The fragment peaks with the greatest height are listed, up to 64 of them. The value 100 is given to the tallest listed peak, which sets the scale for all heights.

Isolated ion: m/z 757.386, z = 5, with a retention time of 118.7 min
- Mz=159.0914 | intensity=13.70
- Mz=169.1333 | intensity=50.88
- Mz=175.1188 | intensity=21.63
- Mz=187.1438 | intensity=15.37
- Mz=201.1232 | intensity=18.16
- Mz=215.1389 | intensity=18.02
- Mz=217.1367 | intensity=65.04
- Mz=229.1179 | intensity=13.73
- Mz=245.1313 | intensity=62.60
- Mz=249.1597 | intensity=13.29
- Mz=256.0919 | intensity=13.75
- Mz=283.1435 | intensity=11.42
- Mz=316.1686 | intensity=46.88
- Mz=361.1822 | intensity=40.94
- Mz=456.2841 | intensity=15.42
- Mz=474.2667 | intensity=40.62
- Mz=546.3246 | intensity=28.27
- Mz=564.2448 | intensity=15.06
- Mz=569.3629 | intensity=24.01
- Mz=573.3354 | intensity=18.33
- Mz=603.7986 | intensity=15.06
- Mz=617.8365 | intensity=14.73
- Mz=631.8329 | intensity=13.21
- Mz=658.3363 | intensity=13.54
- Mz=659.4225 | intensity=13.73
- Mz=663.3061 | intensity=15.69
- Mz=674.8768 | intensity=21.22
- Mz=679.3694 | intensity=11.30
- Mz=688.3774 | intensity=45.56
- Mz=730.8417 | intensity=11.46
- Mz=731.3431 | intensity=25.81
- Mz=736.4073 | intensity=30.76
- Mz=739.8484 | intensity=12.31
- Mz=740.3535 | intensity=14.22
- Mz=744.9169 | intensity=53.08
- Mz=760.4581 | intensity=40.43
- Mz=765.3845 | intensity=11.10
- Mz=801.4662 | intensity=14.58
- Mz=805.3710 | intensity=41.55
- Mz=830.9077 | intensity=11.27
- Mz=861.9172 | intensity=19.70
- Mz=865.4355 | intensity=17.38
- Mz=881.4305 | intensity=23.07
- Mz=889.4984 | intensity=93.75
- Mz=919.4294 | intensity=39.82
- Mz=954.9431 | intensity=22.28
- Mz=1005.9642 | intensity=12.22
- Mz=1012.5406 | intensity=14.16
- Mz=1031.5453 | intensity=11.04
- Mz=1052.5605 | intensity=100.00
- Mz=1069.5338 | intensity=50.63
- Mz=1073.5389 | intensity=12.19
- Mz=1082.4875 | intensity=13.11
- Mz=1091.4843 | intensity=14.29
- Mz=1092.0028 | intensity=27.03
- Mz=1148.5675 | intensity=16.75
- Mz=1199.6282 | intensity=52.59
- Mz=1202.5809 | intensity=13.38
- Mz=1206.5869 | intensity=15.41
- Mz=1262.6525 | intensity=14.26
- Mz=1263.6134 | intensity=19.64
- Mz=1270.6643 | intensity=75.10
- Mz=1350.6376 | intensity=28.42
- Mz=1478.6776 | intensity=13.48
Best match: KVLDLKEGESYLLIGDTADLMQSGHGFEYVLGER 0.99
PTMs: none
Explained intensity: 52%
Bond coverage: 21 of 33
Observed mass: 3781.894 Da
Residues the ladder does not order: K1-D4, K6-Y11, G15-T17, G26-F27, G32-E33
Matched peaks: 217.1367 (LM-CO internal) | 245.1313 (LM internal) | 744.9169 (b13^2) | 1069.5338 (y9) | 688.3774 (b12^2) | 805.3710 (y14^2) | 361.1822 (y3) | 474.2667 (y4) | 919.4294 (y16^2) | 736.4073 (y6) | 1350.6376 (y12) | 731.3431 (y13-NH3^2) | 569.3629 (b5) | 954.9431 (y17^2) | 175.1188 (y1) | 861.9172 (y15^2) | 1263.6134 (y11) | 573.3354 (y5) | 201.1232 (LD-CO internal) | 865.4355 (y7) | 456.2841 (b4) | 1206.5869 (y10) | 603.7986 (y10^2) | 801.4662 (b14^2) | 1091.4843 (y20^2) | 1262.6525 (b11) | 740.3535 (y13^2 M+1) | 229.1179 (LD internal) | 1478.6776 (y13) | 631.8329 (b11^2) | 1082.4875 (y20-H2O^2) | 739.8484 (y13^2) | 730.8417 (y13-H2O^2) | 679.3694 (b12-H2O^2)

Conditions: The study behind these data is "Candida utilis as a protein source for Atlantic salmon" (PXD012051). The biological material was derived from Salmo salar. Conditions of this sample: material: blood plasma. Peptides were generated by digestion with trypsin. Acquisition was done on Q Exactive.